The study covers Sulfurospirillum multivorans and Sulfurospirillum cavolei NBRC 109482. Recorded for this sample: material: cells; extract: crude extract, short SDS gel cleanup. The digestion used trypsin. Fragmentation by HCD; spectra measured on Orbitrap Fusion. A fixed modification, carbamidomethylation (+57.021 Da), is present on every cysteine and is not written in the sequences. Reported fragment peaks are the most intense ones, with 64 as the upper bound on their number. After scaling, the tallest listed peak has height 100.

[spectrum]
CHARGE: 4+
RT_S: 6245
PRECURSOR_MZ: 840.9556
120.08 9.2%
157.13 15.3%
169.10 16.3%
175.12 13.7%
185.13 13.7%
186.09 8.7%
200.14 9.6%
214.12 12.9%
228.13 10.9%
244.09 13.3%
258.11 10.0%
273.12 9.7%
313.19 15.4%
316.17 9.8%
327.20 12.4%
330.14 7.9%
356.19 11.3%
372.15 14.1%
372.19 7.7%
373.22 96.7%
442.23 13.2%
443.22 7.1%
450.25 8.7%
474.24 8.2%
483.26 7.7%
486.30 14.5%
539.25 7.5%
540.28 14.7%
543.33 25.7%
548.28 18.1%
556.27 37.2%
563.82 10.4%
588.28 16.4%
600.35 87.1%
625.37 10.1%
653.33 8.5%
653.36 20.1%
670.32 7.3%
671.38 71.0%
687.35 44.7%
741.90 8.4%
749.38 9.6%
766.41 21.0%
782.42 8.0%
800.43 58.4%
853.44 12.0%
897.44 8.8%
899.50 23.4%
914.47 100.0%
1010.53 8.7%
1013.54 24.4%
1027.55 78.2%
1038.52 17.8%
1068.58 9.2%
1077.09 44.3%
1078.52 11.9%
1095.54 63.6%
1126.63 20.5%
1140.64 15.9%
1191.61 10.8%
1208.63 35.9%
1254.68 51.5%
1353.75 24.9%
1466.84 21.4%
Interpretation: ALQENPISGQGLPAFGTNVLVNILNEAGGLPTR - high
Mass error: +2.8 ppm | Matched intensity: 86% | Bonds covered: 23 of 32 | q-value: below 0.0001 | Residues the ladder does not order: A1-L2, G9-Q10, P13-V19, P31-T32
Annotation:
| m/z | ion |
|---|---|
| 175.12 | y1 |
| 373.22 | y3 |
| 486.30 | y4 |
| 543.33 | y5 |
| 600.35 | y6 |
| 671.38 | y7 |
| 800.43 | y8 |
| 914.47 | y9 |
| 1027.55 | y10 |
| 1140.64 | y11 |
| 1254.68 | y12 |
| 1353.75 | y13 |
| 1466.84 | y14 |
| 1077.09 | y21++ |
| 185.13 | b2 |
| 313.19 | b3 |
| 442.23 | b4 |
| 556.27 | b5 |
| 653.33 | b6 |
| 766.41 | b7 |
| 853.44 | b8 |
| 1038.52 | b10 |
| 1095.54 | b11 |
| 1208.63 | b12 |
| 356.19 | y3-NH3 |
| 782.42 | y8-H2O |
| 897.44 | y9-NH3 |
| 1010.53 | y10-NH3 |
| 1068.58 | y21-NH3++ |
| 539.25 | b5-NH3 |
| 749.38 | b7-NH3 |
| 1078.52 | b11-NH3 |
| 1191.61 | b12-NH3 |
| 157.13 | a2 |
| 169.10 | int PA |
| 186.09 | int GQ |
| 200.14 | int NI-CO |
| 214.12 | int NV |
| 228.13 | int NI |
| 244.09 | int EN |
| 258.11 | int QE |
| 273.12 | int SGQ |
| 316.17 | int PAF |
| 327.20 | int NVL |
| 330.14 | int SGQG |
| 372.15 | int QEN |
| 372.19 | int GTNV |
| 474.24 | int PAFGT |
| 483.26 | int PISGQ |
| 540.28 | int PISGQG |
| 588.28 | int PAFGTN |
| 120.08 | imm. F |